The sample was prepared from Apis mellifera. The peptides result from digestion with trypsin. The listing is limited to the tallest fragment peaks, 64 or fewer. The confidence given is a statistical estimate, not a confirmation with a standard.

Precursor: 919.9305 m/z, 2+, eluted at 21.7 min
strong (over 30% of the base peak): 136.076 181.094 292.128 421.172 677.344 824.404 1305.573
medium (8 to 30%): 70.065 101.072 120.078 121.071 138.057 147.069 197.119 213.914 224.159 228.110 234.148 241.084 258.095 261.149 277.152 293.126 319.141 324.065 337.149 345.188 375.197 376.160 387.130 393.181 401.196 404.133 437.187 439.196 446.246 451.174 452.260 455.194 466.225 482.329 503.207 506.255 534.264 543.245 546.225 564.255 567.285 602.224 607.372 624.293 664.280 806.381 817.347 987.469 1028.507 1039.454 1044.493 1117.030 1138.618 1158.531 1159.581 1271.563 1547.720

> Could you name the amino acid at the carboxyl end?
K, lysine.

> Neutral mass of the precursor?
1837.846 Da, calculated as (m/z − 1.00728) × 2.

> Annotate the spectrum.
234.148 [y2], 564.255 [y5], 677.344 [y6], 824.404 [y7], 987.469 [y8], 1044.493 [y9], 1158.531 [y10], 1305.573 [y11], 1547.720 [y13], 292.128 [b2], 421.172 [b3], 534.264 [b4], 806.381 [y7-H2O], 404.133 [b3-NH3], 664.280 [b5-NH3], 393.181 [a3], 506.255 [a4], 319.141 [internal-FNG], 375.197 [internal-IFN], 101.072 [imm(Q)], 120.078 [imm(F)], 136.076 [imm(Y)], 293.126 [b2 isotope]

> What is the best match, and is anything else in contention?
#1 YQEIFNGYFLNSESK: 0.99